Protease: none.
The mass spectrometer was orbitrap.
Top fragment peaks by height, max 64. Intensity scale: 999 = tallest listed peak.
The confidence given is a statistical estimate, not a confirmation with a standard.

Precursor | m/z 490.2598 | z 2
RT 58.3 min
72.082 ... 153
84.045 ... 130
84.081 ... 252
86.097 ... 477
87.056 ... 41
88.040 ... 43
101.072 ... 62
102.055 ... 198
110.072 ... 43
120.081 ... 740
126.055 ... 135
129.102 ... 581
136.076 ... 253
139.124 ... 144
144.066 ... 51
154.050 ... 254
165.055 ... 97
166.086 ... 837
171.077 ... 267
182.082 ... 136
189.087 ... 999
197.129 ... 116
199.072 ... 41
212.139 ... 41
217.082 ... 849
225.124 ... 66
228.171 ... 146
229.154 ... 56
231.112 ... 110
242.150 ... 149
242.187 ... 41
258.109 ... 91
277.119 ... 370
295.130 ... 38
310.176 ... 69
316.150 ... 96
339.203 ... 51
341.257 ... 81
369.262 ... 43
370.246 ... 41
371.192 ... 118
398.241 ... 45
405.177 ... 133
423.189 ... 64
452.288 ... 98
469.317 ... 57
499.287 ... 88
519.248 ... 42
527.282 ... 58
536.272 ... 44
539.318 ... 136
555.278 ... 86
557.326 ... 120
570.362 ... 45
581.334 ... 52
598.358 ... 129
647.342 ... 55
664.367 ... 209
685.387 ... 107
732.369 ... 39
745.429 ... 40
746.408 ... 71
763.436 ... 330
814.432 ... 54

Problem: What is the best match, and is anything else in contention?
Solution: SEVKIQEF, 0.99

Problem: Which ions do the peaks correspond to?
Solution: 166.086 (y(1)) | 295.130 (y(2)) | 423.189 (y(3)) | 536.272 (y(4)) | 664.367 (y(5)) | 763.436 (y(6)) | 217.082 (b(2)) | 316.150 (b(3)) | 557.326 (b(5)) | 685.387 (b(6)) | 814.432 (b(7)) | 277.119 (y(2)-H2O) | 405.177 (y(3)-H2O) | 519.248 (y(4)-NH3) | 647.342 (y(5)-NH3) | 745.429 (y(6)-H2O) | 746.408 (y(6)-NH3) | 199.072 (b(2)-H2O) | 539.318 (b(5)-H2O) | 189.087 (a(2)) | 228.171 (internal-VK) | 242.150 (internal-IQ) | 242.187 (internal-KI) | 258.109 (internal-QE) | 341.257 (internal-VKI) | 370.246 (internal-KIQ) | 371.192 (internal-IQE) | 469.317 (internal-VKIQ) | 499.287 (internal-KIQE) | 72.082 (V immonium) | 84.045 (E-H2O immonium) | 84.081 (K-NH3 immonium) | 86.097 (L/I immonium) | 101.072 (Q immonium) | 102.055 (E immonium) | 120.081 (F immonium)

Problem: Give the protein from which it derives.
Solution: Ubiquitin-like modifier-activating enzyme 6 (UBA6, A0AVT1), residues 788 to 795.

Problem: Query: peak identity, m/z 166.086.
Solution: m/z 166.086 is labelled y(1), which refers to the last residue (F), charge 1+.